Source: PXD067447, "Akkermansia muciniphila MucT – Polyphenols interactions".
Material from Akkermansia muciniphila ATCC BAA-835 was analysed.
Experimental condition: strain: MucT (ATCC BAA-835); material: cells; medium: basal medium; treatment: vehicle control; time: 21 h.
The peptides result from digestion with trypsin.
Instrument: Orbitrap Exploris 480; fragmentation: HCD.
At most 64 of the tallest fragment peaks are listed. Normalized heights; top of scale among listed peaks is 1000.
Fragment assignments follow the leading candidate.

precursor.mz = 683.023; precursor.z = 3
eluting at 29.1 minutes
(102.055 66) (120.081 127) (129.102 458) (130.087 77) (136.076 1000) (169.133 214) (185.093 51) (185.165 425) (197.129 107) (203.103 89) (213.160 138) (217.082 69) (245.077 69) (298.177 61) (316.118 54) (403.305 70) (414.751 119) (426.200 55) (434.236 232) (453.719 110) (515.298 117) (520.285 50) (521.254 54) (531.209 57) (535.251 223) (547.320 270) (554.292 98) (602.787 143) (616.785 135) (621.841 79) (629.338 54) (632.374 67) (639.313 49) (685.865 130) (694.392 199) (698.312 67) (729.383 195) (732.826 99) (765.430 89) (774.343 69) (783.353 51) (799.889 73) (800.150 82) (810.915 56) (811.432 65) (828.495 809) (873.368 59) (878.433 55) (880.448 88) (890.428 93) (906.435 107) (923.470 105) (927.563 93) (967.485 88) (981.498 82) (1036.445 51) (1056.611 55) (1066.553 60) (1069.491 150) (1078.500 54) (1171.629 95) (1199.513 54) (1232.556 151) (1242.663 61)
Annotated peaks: immonium F at 120.081 | b2-H2O at 185.093 | b2 at 203.103 | b3-H2O at 298.177 | y4 at 434.236 | y5 at 547.320 | y6 at 694.392 | y7 at 765.430 | y8 at 880.448 | b9 at 967.485 | y9 at 981.498 | b10 at 1066.553
Best match: TTLITHQDGVTDAFLTTGR
Reliability: 90%
PTMs: none | Calculated monoisotopic mass: 2046.0382 Da | From protein: DNA topoisomerase (Amuc_0898, B2UQJ6) | Position in protein: 432-450 | Species: Akkermansia muciniphila | Stretches of unproven order: L3-G9, T16-R19
Another precursor seems to contribute: IVPVSGVEHAEYYYSTYSGAADEVPVNDKKK (5+), giving b2 at 213.160 | y3 at 403.305 | y5 at 632.374 | y7 at 828.495 | y8 at 927.563 | y9 at 1056.611 | y10 at 1171.629 | y11 at 1242.663